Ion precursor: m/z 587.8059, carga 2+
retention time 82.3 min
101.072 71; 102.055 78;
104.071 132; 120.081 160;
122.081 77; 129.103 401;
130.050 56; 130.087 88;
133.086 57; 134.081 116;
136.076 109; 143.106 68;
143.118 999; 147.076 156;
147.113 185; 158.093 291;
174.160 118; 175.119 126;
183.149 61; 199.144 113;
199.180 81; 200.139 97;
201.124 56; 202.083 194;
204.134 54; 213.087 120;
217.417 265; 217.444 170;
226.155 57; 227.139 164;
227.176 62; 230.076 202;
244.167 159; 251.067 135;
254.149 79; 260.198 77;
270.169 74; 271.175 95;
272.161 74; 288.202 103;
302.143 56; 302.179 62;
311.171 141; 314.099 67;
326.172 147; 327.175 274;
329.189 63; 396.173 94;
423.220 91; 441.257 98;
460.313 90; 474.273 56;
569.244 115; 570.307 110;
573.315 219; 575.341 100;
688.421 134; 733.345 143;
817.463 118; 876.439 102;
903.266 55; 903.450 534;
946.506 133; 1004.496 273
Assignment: [Carbamidomethyl]-ITGLC[Carbamidomethyl]PFGPR
Confidence: more likely than not, 80%
Precursor neutral mass: 1173.597 Da
Peak identities: 175.119: y1 | 329.189: y3 | 573.315: y5 | 733.345: y6 | 1004.496: y9 | 272.161: b2 | 158.093: y1-NH3 | 254.149: b2-H2O | 311.171: b3-H2O | 143.118: a1 | 244.167: a2 | 120.081: immonium F

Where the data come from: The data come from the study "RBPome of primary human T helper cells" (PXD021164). Sampled organism(s): Homo sapiens. Recorded for this sample: material: CD4+ T helper cells (TH0 culture); treatment: UV crosslinking; extract: oligo-dT RNA interactome capture eluate, RNase treated. Proteolysis: trypsin. Tandem mass spectra were obtained on Q Exactive HF by means of HCD fragmentation.